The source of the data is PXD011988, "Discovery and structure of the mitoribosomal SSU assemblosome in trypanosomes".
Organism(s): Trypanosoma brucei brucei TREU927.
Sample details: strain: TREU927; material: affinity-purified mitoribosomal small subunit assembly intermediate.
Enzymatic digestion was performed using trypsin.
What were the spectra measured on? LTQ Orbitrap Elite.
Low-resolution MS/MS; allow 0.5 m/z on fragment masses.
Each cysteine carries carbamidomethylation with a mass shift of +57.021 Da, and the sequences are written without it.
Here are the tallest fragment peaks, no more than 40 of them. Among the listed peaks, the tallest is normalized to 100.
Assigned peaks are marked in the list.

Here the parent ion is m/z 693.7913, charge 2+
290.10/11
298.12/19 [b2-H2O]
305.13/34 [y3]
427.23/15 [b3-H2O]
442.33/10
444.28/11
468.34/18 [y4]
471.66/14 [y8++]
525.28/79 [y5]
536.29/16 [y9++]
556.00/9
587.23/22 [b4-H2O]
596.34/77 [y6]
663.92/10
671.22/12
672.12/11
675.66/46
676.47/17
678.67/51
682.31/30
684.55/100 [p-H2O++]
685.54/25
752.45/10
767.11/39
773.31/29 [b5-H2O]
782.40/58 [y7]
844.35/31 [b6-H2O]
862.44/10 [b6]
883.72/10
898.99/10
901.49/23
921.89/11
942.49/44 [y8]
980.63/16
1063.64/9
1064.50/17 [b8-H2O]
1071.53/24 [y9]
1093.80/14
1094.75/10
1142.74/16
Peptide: EWECWAGYTGK
Confidence: 99%
Modified residues: only the fixed ones
Calculated monoisotopic mass: 1385.5710 Da
Precursor error: -2.2 ppm
Intensity explained: 60%
Bonds covered: 7 of 10
Organism: Trypanosoma brucei
Precursor neutral mass: 1385.568 Da